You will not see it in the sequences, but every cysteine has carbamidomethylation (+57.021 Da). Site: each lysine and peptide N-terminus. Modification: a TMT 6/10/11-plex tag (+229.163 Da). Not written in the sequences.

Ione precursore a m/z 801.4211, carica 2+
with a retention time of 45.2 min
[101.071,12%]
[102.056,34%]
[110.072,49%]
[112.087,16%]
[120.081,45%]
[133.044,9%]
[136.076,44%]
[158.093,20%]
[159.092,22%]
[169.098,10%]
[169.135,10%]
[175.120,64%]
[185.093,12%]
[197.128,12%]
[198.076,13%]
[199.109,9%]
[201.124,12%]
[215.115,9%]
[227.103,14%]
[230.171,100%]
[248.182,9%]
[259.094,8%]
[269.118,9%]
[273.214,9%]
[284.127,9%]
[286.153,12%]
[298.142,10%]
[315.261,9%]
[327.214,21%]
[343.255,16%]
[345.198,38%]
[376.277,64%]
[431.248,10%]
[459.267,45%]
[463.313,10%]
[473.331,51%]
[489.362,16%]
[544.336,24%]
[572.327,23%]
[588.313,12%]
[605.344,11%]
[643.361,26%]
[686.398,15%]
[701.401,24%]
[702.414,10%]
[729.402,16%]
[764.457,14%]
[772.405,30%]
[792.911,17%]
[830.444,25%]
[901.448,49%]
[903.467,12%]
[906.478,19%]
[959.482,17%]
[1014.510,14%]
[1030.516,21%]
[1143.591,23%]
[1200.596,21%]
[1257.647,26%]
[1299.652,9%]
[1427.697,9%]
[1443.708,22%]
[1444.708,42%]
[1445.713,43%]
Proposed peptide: DNLAEELEGVAGR (99%)
Mods: only the fixed ones | Elemental formula: C64[13C]4H113N18[15N]O25 | Error: +1.1 ppm | Bonds covered: 10 of 12 | Protein: Nestin (NES, P48681) | Location: 82-94 | Organism: Homo sapiens | Observed mass: 1600.828 Da
Identified fragments: 102.056 -> immonium E, 112.087 -> immonium R-NH3, 158.093 -> y1-NH3, 175.120 -> y1, 215.115 -> y2-NH3, 230.171 -> cleaved tag, 286.153 -> y3-NH3, 345.198 -> b1, 431.248 -> a2, 459.267 -> y5, 544.336 -> a3, 572.327 -> b3, 588.313 -> y6, 643.361 -> b4, 701.401 -> y7, 772.405 -> b5, 792.911 -> p-NH3++, 830.444 -> y8, 901.448 -> b6, 959.482 -> y9, 1030.516 -> y10, 1143.591 -> b8, 1200.596 -> b9, 1257.647 -> y12, 1299.652 -> b10

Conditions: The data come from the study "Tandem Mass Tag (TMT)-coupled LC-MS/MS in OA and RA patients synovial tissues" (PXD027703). Sample source (organism): Homo sapiens. Conditions of this sample: run type: fraction series; material: synovial tissue; mixed groups: rheumatoid arthritis pools and osteoarthritis pools; extract: high pH reversed-phase peptide fraction. enzyme=trypsin. Fragment spectra were generated by HCD and measured on Q Exactive.